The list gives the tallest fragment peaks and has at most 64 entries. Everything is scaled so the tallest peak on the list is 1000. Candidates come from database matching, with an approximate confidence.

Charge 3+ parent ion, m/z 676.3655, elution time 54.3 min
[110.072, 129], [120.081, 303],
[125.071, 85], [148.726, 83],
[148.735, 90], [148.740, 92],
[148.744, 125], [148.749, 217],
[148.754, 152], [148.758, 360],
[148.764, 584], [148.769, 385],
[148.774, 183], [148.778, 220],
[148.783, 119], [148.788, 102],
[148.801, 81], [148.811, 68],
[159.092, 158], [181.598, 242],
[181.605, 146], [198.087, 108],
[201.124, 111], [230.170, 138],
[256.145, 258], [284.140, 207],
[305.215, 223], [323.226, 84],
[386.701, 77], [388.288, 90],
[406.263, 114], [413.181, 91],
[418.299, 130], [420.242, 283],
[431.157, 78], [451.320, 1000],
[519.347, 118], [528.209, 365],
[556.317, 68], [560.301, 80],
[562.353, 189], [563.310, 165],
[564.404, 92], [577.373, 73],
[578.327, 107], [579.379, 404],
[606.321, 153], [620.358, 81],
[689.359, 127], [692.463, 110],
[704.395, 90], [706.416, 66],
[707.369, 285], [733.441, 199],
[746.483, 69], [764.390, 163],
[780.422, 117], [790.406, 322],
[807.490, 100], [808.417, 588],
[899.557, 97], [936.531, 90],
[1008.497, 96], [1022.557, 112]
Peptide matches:
* [TMTpro]-DWTTPWEDLQK[TMTpro] | almost certain
Mass error: +4.4 ppm
Protein match: Protein angel homolog 2 (Angel2, Q8K1C0)
Taxon: Mus musculus
Order not fixed by the main ion series: P5-W6
Marked peaks: {"451.320": "y1", "579.379": "y2", "692.463": "y3", "807.490": "y4", "936.531": "y5", "420.242": "b1", "606.321": "b2", "707.369": "b3", "808.417": "b4", "562.353": "y2-17", "689.359": "b3-18", "790.406": "b4-18", "578.327": "a2", "780.422": "a4", "413.181": "internal PWE", "431.157": "internal WED", "528.209": "internal PWED", "159.092": "immonium W", "305.215": "intact tag"}

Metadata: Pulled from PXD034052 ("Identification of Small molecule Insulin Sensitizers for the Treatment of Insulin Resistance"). The analysed material came from Mus musculus. Conditions of this sample: multiplex: pooled TMTpro-16plex channels of mixed experimental conditions. Proteins were digested with trypsin. The instrument in this experiment was Orbitrap Eclipse; ions were fragmented by HCD.